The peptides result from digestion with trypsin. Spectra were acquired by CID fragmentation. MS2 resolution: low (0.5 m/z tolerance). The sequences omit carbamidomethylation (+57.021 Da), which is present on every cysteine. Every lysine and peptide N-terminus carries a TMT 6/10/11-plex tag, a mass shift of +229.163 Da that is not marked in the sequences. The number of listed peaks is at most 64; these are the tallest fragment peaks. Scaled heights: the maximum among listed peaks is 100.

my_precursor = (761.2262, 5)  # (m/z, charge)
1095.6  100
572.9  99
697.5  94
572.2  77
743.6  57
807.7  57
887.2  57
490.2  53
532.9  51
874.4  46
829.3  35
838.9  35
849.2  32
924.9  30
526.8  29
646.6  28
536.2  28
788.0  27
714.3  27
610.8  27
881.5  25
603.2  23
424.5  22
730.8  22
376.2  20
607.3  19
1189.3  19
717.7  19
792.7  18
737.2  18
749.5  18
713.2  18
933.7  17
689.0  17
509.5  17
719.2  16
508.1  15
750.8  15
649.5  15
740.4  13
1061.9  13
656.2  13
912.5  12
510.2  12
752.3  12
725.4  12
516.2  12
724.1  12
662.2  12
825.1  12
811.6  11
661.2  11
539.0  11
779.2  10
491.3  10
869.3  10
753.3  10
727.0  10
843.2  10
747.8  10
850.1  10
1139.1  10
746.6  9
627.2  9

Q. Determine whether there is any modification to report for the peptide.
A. The answer is no.

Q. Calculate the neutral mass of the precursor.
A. The neutral mass is 3801.095 Da, from (m/z − 1.00728) × 5.

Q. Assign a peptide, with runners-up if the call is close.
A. {"RFQSVPAQPGQTSPLLQYFGILLDQGQLNK": "99%"}

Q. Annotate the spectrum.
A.
y1 376.2
y2 490.2
y3 603.2
y17(2+) 1095.6
y19(2+) 1189.3
b3 661.2
b8(2+) 572.2
b10(2+) 649.5
b13(2+) 807.7
b15(2+) 912.5
b5-H2O 829.3
b2-NH3 or y7(2+) 516.2
y11(2+) or y4-NH3 714.3
y2+i 491.3

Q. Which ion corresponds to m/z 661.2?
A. The peak at m/z 661.2 is b3: the first 3 residues (RFQ), charge 1+.

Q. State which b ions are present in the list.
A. b3, b8, b10, b13 and b15.